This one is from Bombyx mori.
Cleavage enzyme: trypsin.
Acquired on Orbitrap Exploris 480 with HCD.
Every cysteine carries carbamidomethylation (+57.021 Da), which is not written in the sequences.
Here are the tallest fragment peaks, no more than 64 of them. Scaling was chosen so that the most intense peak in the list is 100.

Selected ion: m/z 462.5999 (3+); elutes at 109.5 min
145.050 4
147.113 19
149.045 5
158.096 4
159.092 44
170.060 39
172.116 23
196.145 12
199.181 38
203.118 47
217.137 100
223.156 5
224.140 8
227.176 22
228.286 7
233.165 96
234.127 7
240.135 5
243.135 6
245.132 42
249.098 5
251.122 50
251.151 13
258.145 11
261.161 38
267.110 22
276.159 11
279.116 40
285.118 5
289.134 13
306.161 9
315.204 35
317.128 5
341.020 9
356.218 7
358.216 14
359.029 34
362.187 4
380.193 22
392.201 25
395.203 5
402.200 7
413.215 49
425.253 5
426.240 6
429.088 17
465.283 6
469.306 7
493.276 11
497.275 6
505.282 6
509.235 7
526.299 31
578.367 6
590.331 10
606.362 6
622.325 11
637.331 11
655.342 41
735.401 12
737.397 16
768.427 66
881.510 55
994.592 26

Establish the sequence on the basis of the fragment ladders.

The neutral mass of the precursor (m/z 462.5999, 3+) is 1384.778 Da.

y series, reading in from the C-terminus, initial value water plus a proton (19.018):
y1 147.113: +128.095 = K
y2 276.159: +129.046 = E
y3 413.215: +137.056 = H
y4 526.299: +113.084 = L/I
y5 655.342: +129.043 = E
y6 768.427: +113.085 = L/I
y7 881.510: +113.083 = L/I
y8 994.592: +113.082 = L/I
From the final y ion to the whole peptide (MH+): 391.19 = an open gap

The b ladder begins at 1.007 (a proton) and is read from the N-terminus:
b2 261.161: +260.154 = tentatively F + L/I, order unknown
b3 392.201: +131.040 = M
b4 505.282: +113.081 = L/I

So far the sequence reads {260.154}MLLLELHEK, with masses in place of the unread parts. Mass does not tell L from I, so L stands for either.

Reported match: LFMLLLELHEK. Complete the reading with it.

260.154 Da is LF, whose residues add up to 260.152.
Whole peptide: calculated 1384.779 Da, measured 1384.778.

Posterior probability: 0.99
Interpreted peaks: 147.11 y1; 233.17 a2; 258.15 y2-H2O; 261.16 b2; 276.16 y2; 356.22 int. LLE; 358.22 int. MLL; 380.19 int. ELH; 392.20 b3; 395.20 y3-H2O; 413.22 y3; 469.31 int. LLLE; 493.28 int. LELH; 505.28 b4; 509.24 int. ELHE; 526.30 y4; 637.33 y5-H2O; 655.34 y5; 768.43 y6; 881.51 y7; 994.59 y8